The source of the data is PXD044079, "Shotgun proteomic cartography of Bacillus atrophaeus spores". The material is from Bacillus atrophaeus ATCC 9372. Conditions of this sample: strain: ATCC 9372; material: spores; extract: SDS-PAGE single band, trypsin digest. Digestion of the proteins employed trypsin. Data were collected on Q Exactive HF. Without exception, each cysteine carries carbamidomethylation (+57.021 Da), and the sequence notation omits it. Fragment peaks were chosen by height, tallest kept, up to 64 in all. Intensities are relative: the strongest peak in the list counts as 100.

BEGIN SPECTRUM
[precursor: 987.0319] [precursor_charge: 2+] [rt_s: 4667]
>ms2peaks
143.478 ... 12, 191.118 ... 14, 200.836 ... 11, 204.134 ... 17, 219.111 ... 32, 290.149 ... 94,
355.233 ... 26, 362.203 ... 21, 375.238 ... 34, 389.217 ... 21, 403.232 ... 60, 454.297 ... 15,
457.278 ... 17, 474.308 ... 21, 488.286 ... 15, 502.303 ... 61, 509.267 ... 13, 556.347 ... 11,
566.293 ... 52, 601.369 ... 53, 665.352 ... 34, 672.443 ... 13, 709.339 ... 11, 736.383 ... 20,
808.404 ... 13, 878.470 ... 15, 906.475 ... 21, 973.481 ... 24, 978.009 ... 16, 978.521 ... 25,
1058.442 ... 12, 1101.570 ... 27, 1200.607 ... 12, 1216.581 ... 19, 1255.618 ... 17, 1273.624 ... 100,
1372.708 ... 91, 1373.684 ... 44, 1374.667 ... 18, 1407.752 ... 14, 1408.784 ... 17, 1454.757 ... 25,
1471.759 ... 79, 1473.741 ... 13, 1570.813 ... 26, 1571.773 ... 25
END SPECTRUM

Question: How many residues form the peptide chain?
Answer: 20 amino acid residues.

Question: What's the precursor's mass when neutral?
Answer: 1972.049 Da, which is the difference m/z − 1.00728 multiplied by 2.

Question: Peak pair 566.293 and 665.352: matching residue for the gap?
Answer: Gap 99.059: valine (V), residue mass 99.068.

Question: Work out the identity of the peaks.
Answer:
204.134  y2 +GK
362.203  y4 +GT
509.267  y5 +F
566.293  y6 +G
665.352  y7 +V
973.481  y10 +NGH
1101.570  y11 +K
1273.624  y13 +GD
1372.708  y14 +V
1471.759  y15 +V
736.383  y15^2
1570.813  y16 +V
219.111  b2 +FA
290.149  b3 +A
403.232  b4 +L
502.303  b5 +V
601.369  b6 +V
1407.752  b14
1255.618  y13-H2O
1454.757  y15-NH3
191.118  a2
375.238  a4
474.308  a5
978.009  prec-H2O^2
978.521  prec-NH3^2
355.233  int AALV

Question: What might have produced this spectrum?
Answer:
1. FAALVVVGDKNGHVGFGTGK | 99%

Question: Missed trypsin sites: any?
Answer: 1 (after K10).

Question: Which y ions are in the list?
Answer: y2, y4, y5, y6, y7, y10, y11, y13, y14, y15 and y16.

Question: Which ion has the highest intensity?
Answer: The signal at m/z 1273.624 is annotated y13: the last 13 residues (GDKNGHVGFGTGK), charge 1+.